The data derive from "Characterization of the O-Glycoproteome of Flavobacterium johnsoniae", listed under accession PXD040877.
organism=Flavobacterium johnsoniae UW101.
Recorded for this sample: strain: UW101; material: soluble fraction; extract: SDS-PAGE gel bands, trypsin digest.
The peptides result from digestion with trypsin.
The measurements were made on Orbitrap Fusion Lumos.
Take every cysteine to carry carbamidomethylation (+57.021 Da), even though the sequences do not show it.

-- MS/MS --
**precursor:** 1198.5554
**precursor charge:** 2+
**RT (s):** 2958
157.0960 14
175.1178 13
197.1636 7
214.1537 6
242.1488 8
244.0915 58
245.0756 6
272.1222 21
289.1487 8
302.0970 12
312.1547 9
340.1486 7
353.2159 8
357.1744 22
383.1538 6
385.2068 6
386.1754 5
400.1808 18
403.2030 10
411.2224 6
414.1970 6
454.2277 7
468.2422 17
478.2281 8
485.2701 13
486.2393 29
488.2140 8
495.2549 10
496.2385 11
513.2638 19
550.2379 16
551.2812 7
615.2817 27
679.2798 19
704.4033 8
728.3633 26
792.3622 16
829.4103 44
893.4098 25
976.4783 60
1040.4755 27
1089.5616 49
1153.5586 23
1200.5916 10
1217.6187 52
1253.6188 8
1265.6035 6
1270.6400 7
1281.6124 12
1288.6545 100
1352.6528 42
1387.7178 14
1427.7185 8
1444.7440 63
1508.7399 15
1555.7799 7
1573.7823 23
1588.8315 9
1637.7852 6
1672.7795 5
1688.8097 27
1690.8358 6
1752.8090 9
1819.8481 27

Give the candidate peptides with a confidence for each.
GVDQLMDEGVAQLFTLEM[+15.9949]NNR (prob. 99%)

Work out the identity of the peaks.
157.0960  b2
175.1178  y1
272.1222  b3
302.0970  internal DEG
357.1744  internal DQL
383.1538  b4-NH3
386.1754  y3-NH3
400.1808  b4
403.2030  y3
485.2701  a5
486.2393  y4-CH4SO
488.2140  internal DQLM
495.2549  b5-H2O
496.2385  b5-NH3
513.2638  b5
550.2379  y4
615.2817  y5-CH4SO
679.2798  y5
728.3633  y6-CH4SO
792.3622  y6
829.4103  y7-CH4SO
893.4098  y7
976.4783  y8-CH4SO
1040.4755  y8
1089.5616  y9-CH4SO
1153.5586  y9
1217.6187  y10-CH4SO
1281.6124  y10
1288.6545  y11-CH4SO
1352.6528  y11
1387.7178  y12-CH4SO
1444.7440  y13-CH4SO
1508.7399  y13
1573.7823  y14-CH4SO
1637.7852  y14
1688.8097  y15-CH4SO
1752.8090  y15
1819.8481  y16-CH4SO

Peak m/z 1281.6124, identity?
m/z 1281.6124 corresponds to y10, i.e. the last 10 residues (QLFTLEMNNR), charge 1+.

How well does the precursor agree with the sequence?
Taking 1198.5647 as the calculated m/z, the error equals -7.7 ppm.

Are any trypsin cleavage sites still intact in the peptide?
The peptide contains none.